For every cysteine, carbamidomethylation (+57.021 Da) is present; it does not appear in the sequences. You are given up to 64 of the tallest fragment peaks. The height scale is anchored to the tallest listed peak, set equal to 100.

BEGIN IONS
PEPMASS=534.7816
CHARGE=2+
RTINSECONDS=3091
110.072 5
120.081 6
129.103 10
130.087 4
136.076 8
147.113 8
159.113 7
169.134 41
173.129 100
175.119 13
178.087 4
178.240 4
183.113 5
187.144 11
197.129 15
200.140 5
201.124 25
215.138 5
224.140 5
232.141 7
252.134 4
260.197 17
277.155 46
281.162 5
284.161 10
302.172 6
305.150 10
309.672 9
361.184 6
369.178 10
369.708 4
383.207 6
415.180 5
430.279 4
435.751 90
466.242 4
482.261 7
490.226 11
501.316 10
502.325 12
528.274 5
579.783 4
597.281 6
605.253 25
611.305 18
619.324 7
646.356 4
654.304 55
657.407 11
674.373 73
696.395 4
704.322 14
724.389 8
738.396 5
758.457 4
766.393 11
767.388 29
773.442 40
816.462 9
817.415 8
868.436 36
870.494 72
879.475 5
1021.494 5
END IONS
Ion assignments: 175.119 -> y1 | 466.242 -> y3 | 597.281 -> y4 | 654.304 -> y5 | 767.388 -> y6 | 868.436 -> y7 | 201.124 -> b2 | 302.172 -> b3 | 482.261 -> y8-H2O 2+ | 183.113 -> b2-H2O | 284.161 -> b3-H2O | 173.129 -> a2 | 136.076 -> imm Y
Proposed sequence: SLTLGMYQR
Confidence in the match: confident
Formula: C46H77N13O14S; Monoisotopic mass: 1067.5434 Da; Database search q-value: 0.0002
Likely interfering peptide: QVLTHGFLVDEEGR/3 at m/z 533.94, with 232.141 -> y2 | 361.184 -> y3 | 490.226 -> y4 | 605.253 -> y5 | 704.322 -> y6 | 1021.494 -> y9

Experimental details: Sample origin: Moorella thermoacetica ATCC 39073. Experimental condition: strain: ATCC 39073. The protease used was trypsin. The peptide ions were fragmented by HCD; the mass spectrometer was Orbitrap Fusion Lumos.